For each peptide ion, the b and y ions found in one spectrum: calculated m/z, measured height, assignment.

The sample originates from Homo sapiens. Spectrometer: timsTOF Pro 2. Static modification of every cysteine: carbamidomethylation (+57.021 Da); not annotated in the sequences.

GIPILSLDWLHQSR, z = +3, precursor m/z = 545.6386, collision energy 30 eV
262.151	19	y2
381.250	71	b4
390.210	73	y3
413.720	77	y6++
527.268	56	y4
527.775	68	y8++
571.291	79	y9++
627.833	76	y10++
640.353	100	y5
684.375	33	y11++
732.902	79	y12++
826.432	26	y6
941.459	80	y7
1054.543	45	y8
1141.575	25	y9
1254.659	39	y10

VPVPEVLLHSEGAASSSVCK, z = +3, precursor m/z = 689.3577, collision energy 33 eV
296.197	49	b3
307.143	70	y2
393.250	90	b4
406.212	67	y3
492.797	95	b9++
493.244	83	y4
536.313	47	b10++
580.276	51	y5
600.835	67	b11++
667.308	70	y6
700.383	55	b14++
738.345	62	y7
809.382	73	y8
830.931	100	b17++
847.529	6	b8
866.404	83	y9
885.938	99	y17++
935.472	81	y18++
995.446	44	y10
1082.478	44	y11

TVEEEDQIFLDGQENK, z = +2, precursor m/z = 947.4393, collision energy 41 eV
261.156	56	y2
330.166	57	b3
390.198	35	y3
459.209	100	b4
518.257	63	y4
575.278	40	y5
588.251	45	b5
690.305	71	y6
703.278	67	b6
803.389	47	y7
831.337	59	b7
944.421	52	b8
950.458	41	y8
1063.542	43	y9
1191.600	33	y10
1204.573	30	b10
1306.627	63	y11
1693.755	37	y14

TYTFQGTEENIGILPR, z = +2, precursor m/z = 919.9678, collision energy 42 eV
265.118	100	b2
366.166	57	b3
385.256	64	y3
498.340	43	y4
513.234	34	b4
555.361	85	y5
641.293	50	b5
668.445	37	y6
782.488	56	y7
799.362	73	b7
1040.573	66	y9
1057.447	10	b9
1141.621	56	y10
1198.643	69	y11
1284.574	29	b11
1326.701	44	y12

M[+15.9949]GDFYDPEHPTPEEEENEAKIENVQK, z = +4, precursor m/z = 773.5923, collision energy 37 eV
275.171	44	y2
320.091	100	b3
374.240	63	y3
429.756	62	y7++
465.274	34	y8++
467.159	80	b4
488.283	51	y4
529.796	78	y9++
554.706	66	b9++
586.817	47	y10++
603.232	50	b10++
617.325	38	y5
630.223	34	b5
651.338	47	y11++
730.409	47	y6
745.250	47	b6
780.381	56	y13++
844.902	66	y14++
858.504	23	y7
893.429	56	y15++
929.541	34	y8
943.953	40	y16++
992.479	58	y17++
1058.584	35	y9
1081.910	26	b18++
1108.404	16	b9